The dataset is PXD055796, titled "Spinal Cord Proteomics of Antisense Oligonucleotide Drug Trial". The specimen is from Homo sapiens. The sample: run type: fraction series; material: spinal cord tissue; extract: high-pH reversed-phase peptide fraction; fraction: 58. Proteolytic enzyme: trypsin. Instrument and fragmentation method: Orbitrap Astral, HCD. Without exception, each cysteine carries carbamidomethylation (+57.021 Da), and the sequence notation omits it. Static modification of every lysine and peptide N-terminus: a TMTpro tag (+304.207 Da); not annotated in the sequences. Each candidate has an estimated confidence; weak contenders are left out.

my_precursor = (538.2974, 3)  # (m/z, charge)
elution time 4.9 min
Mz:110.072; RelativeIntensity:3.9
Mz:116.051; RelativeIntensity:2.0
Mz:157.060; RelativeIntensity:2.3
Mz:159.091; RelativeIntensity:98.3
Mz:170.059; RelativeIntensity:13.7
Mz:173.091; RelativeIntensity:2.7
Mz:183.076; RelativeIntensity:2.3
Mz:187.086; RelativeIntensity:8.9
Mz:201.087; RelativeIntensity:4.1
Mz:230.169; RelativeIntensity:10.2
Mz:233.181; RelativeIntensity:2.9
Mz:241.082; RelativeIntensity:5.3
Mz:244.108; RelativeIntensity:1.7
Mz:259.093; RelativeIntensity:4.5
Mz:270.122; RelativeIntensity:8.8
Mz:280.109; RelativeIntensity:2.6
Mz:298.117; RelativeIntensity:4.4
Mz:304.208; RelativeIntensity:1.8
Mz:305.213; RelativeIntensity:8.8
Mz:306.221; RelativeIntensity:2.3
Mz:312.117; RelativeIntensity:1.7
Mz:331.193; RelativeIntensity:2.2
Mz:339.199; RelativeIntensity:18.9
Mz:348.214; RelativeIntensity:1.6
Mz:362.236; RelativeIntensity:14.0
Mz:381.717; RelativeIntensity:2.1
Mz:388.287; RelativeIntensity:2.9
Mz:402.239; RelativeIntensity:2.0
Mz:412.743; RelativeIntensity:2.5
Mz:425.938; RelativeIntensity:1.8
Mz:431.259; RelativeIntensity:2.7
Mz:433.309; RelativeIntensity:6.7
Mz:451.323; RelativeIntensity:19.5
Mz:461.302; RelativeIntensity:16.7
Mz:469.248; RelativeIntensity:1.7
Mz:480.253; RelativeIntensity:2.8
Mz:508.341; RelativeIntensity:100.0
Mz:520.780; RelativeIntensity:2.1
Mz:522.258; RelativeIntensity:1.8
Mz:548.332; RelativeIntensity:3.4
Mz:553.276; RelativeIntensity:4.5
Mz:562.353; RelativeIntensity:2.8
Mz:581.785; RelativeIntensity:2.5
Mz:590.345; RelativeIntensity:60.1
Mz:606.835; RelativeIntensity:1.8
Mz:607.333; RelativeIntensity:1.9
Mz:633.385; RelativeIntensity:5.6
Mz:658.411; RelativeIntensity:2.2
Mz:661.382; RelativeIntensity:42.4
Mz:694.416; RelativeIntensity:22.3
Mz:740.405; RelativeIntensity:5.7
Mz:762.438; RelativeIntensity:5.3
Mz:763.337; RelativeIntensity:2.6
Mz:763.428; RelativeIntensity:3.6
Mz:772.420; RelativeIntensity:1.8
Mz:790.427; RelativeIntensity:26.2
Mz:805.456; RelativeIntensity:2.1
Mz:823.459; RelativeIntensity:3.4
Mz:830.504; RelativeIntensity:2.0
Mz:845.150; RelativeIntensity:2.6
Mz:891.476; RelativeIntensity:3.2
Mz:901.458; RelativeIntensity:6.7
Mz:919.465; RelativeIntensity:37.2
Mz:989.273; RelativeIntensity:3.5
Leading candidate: GVEAEEWGK (confidence 99%)
Mods: only the fixed ones; Theoretical neutral mass: 1611.8754 Da; Error: -3.1 ppm; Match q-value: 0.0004; Protein match: Dynamin-1-like protein (DNM1L, O00429); Precursor neutral mass: 1611.870 Da; Order taken from the database: none
Matched peaks:
ion	m/z
Imm-W	159.09
internal-EA-CO	173.09
internal-EA-H2O	183.08
internal-EA	201.09
internal-EE-H2O	241.08
internal-WG	244.11
internal-EE	259.09
whole tag	305.21
y3-NH3++	339.20
b1+	362.24
a2+	433.31
y1+	451.32
b2+	461.30
y2+	508.34
a3+	562.35
b3+	590.35
a4+	633.39
b4+	661.38
y3+	694.42
b5-H2O+	772.42
b5+	790.43
y4-H2O+	805.46
y4+	823.46
a6+	891.48
b6-H2O+	901.46
b6+	919.47